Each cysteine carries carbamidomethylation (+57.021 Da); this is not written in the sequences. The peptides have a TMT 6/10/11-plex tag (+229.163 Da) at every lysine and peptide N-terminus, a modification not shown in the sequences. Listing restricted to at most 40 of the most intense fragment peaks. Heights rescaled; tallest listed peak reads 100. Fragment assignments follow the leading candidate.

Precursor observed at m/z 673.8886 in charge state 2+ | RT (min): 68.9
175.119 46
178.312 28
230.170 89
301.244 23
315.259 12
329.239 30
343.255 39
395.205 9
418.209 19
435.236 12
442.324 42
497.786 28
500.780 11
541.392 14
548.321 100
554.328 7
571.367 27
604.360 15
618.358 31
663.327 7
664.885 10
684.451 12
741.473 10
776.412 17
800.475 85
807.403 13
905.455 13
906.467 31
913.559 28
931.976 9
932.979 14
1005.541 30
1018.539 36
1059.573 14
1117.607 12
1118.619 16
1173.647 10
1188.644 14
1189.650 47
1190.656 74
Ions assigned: 230.170 intact tag, 175.119 y1, 442.324 b2, 1018.539 y9, 329.239 b1, 571.367 b3, 301.244 a1, 776.412 y7, 1059.573 b8, 905.455 y8, 684.451 b4, 664.885 precursor-18^2, 741.473 b5, 663.327 y6
Best match: VLEIGCGTLR (99%)
Precursor error: +2.7 ppm
Share of listed intensity explained: 35%
Cleavages seen: 7 of 9
Precursor neutral mass: 1345.763 Da

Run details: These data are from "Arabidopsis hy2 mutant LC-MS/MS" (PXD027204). Source species: Arabidopsis thaliana. Recorded for this sample: strain: Col-4; material: seedlings; genotype: wild type; medium: half-strength Murashige and Skoog, 1% sucrose, agar; fraction: 5. Digestion was done with trypsin. Instrument: Orbitrap Fusion Lumos; fragmentation: HCD.